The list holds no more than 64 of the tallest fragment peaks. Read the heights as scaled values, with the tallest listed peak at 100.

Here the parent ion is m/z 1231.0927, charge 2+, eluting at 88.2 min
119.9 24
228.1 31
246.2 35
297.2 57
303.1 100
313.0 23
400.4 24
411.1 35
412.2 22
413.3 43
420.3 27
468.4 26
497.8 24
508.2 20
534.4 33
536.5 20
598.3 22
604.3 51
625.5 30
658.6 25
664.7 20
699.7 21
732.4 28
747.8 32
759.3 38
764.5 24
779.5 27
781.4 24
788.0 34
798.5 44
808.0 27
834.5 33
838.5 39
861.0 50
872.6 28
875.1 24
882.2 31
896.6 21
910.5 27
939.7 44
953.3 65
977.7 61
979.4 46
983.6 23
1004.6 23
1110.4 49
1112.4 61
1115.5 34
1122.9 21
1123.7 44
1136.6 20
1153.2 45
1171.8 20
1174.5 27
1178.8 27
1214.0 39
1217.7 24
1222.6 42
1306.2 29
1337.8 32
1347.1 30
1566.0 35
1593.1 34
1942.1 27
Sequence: NLSYFGVDLDQVLQHQGEDGAR [very strong]
Mods: none; Chemical formula: C106H161N31O37; Calculated mass: 2460.1670 Da; Error: +1.6 ppm; Share of listed intensity explained: 29%; Backbone bonds with an ion: 12 of 21; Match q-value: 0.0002; Residues the ladder does not order: S3-F5, G6-V7, L9-D10, Q11-V12, L13-Q14, G17-D19, A21-R22
Peaks accounted for: {"Imm-F": 119.9, "b2": 228.1, "y2": 246.2, "b3-H2O": 297.2, "y3": 303.1, "y6": 604.3, "b5": 625.5, "y7": 732.4, "b7-NH3": 764.5, "b7": 781.4, "b8": 896.6, "y18-H2O++": 983.6, "y10": 1110.4, "y21++": 1174.5, "y12": 1337.8, "y14": 1566.0, "b14": 1593.1}

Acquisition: The sample was obtained from Methylorubrum extorquens PA1. Recorded for this sample: strain: PA1; material: bacterial cells. Digested with trypsin. The spectra come from Orbitrap Fusion, and fragmentation was by HCD. Fragment masses are of low resolution, good to about 0.5 m/z.